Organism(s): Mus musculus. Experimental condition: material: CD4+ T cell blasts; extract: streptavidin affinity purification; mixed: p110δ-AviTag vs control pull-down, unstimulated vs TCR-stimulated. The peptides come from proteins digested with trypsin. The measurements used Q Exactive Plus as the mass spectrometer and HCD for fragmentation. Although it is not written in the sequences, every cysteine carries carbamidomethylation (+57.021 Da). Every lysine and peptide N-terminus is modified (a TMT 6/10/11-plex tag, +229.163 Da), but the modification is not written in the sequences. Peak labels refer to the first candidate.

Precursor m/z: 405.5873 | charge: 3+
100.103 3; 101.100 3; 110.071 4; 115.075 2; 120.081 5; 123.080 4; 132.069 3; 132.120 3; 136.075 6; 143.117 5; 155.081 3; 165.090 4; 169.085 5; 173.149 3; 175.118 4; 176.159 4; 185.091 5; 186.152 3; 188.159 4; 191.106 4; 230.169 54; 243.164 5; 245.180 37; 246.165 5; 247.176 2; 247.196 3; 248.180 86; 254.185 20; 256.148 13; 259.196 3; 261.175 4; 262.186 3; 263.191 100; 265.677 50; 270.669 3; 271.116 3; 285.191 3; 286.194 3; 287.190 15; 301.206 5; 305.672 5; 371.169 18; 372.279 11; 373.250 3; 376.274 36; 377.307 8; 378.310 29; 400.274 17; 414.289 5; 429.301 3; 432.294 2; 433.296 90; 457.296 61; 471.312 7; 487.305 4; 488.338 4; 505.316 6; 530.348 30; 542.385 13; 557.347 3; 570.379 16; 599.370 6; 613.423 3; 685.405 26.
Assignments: y1+ (376.274); y2+ (433.296); y3+ (530.348); y3++ (265.677); b1+ (287.190); b2+ (400.274); b3+ (457.296); b4+ (570.379); b5+ (685.405); a1+ (259.196); a2+ (372.279); a3+ (429.301); a4+ (542.385); cleaved tag (230.169)
Matches:
- GLGLDPGK 0.99
Mods: only the fixed ones
Elemental formula: C49[13C]8H97N11[15N]2O15
Theoretical neutral mass: 1213.7436 Da
Precursor mass error: -2.9 ppm
Share of listed intensity explained: 47%
Bond coverage: 7 of 7
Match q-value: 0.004
Source protein: DNA mismatch repair protein Msh2 (Msh2, P43247)
Order not fixed by the main ion series: none